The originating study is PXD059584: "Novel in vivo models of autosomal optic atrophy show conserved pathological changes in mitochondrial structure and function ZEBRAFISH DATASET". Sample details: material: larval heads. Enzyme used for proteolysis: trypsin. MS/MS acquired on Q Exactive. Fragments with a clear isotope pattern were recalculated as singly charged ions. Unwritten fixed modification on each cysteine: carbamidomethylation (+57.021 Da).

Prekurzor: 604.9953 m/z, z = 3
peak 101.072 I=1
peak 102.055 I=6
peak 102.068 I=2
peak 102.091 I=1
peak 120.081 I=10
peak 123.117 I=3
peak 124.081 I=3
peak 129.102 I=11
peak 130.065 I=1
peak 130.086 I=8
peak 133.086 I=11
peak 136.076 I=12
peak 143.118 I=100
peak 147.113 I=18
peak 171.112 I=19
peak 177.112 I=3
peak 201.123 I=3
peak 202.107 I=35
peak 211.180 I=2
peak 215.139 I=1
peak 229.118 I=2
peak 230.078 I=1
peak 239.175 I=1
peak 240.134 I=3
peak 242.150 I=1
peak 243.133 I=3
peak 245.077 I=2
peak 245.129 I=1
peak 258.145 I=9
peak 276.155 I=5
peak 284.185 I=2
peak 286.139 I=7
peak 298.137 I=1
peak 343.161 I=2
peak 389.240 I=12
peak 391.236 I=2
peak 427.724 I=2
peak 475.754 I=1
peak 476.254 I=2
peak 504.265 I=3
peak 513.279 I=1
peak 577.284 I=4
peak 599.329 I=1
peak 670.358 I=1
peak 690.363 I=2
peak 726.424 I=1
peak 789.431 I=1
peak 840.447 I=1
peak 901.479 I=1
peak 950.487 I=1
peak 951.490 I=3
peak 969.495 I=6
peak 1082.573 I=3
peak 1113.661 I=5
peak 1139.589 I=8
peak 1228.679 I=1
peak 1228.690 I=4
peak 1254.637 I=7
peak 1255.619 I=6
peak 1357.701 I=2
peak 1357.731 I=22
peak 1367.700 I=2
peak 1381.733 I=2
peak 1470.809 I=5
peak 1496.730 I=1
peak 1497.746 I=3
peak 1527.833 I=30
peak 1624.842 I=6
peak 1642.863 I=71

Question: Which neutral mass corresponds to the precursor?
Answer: 1811.964 Da. Working: subtract the proton mass 1.00728 from the m/z, then multiply by 3.

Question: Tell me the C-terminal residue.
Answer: Lysine, K.

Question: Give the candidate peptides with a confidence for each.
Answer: GIDGIEDVIRQIDLEK [99%]

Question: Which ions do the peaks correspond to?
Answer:
imm Q	101.072
imm E	102.055
y1-H2O+	129.102
y1-NH3+	130.086
a2+	143.118
y1+	147.113
b2+	171.112
int. ID-CO	201.123
int. IE-CO	215.139
int. ID	229.118
int. QI	242.150
int. IE	243.133
int. ED	245.077
a3+	258.145
y2+	276.155
b3+	286.139
b4+	343.161
y3+	389.240
y4+	504.265
int. RQID	513.279
y11-H2O++	670.358
y9+	1113.661
y10+	1228.690
y11+	1357.731
y12+	1470.809
y13+	1527.833
y14-H2O+	1624.842
y14+	1642.863